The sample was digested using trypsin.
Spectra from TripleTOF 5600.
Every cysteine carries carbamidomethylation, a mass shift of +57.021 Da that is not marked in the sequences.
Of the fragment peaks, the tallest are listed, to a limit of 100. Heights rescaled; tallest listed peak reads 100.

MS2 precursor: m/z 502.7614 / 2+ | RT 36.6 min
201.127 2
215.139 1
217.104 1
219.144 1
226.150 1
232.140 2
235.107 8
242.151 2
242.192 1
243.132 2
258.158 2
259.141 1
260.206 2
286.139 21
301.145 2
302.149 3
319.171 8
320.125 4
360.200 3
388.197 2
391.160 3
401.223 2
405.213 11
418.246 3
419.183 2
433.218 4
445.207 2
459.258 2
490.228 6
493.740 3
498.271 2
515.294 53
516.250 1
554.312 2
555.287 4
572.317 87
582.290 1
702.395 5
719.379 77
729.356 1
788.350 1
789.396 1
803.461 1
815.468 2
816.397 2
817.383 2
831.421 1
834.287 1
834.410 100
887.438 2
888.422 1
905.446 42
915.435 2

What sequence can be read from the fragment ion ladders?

At charge 2+, a precursor m/z of 502.7614 gives a neutral mass of 1003.508 Da.

The y series is read from the C-terminus and starts from water plus a proton (19.018):
y2 232.140: +213.122 = a gap consistent with G + R, or N + V
y3 319.171: +87.031 = S
y5 515.294: +196.123 = a gap consistent with P + V
y6 572.317: +57.023 = G
y7 719.379: +147.062 = F
y8 834.410: +115.031 = D
y9 905.446: +71.036 = A
Going from the last y ion to the whole peptide (MH+): 99.07 = V

b ladder as read from the N-terminus, with a proton (1.007) as the base:
b ion 286.139: +285.132 = a gap consistent with E + R, or V + W
b ion 490.228: +204.089 = a gap consistent with F + G

The steps fix VADFG[196.123]S[213.122], where a mass stands for residues that they leave open.

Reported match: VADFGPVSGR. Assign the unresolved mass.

196.123 = PV (calculated 196.121)
213.122 = GR (calculated 213.123)
Whole peptide: calculated 1003.509 Da, measured 1003.508.

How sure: very strong, 99%
Peak assignments: 232.140 is y2, 286.139 is b3, 302.149 is y3-NH3, 319.171 is y3, 320.125 is internal DFG, 391.160 is internal ADFG, 490.228 is b5, 498.271 is y5-NH3, 515.294 is y5, 555.287 is y6-NH3, 572.317 is y6, 719.379 is y7, 816.397 is y8-H2O, 817.383 is y8-NH3, 834.410 is y8, 887.438 is y9-H2O, 888.422 is y9-NH3, 905.446 is y9